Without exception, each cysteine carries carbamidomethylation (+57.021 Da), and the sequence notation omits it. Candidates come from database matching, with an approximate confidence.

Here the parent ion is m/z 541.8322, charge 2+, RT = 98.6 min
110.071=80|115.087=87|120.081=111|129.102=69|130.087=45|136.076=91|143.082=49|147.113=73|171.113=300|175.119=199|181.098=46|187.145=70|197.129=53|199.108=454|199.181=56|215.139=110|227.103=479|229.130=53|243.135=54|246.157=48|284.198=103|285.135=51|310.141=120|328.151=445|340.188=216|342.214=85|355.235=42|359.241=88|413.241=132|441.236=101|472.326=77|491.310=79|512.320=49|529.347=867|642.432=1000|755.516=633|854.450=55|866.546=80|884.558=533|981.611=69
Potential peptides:
  TPEIIGILAR	99%
Formula: C49H87N13O14
Precursor error: +0.3 ppm
Share of listed intensity explained: 88%
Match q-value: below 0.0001
From protein: Tetratricopeptide repeat protein (HMPREF0397_1350, D5RDR5)
Order not fixed by the main ion series: none
Peak assignments:
- y1, 175.119
- y2, 246.157
- y3, 359.241
- y4, 472.326
- y5, 529.347
- y6, 642.432
- y7, 755.516
- y8, 884.558
- y9, 981.611
- y9(2+), 491.310
- b2, 199.108
- b3, 328.151
- b4, 441.236
- y2-17, 229.130
- y3-17, 342.214
- y5-17, 512.320
- y8-18, 866.546
- b2-18, 181.098
- b3-18, 310.141
- a2, 171.113
- a4, 413.241
- internal EI-28, 215.139
- internal PE, 227.103
- internal EI, 243.135
- internal IIG, 284.198
- internal PEI, 340.188
- internal GILA, 355.235

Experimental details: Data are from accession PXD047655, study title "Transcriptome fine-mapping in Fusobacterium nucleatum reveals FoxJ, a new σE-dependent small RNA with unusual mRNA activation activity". Source species: Fusobacterium nucleatum subsp. nucleatum ATCC 23726. Recorded for this sample: strain: ATCC 23726; material: cells; genome: NZ_CP028109.1. Digestion protease: trypsin. Run on Orbitrap Fusion, fragmented with HCD.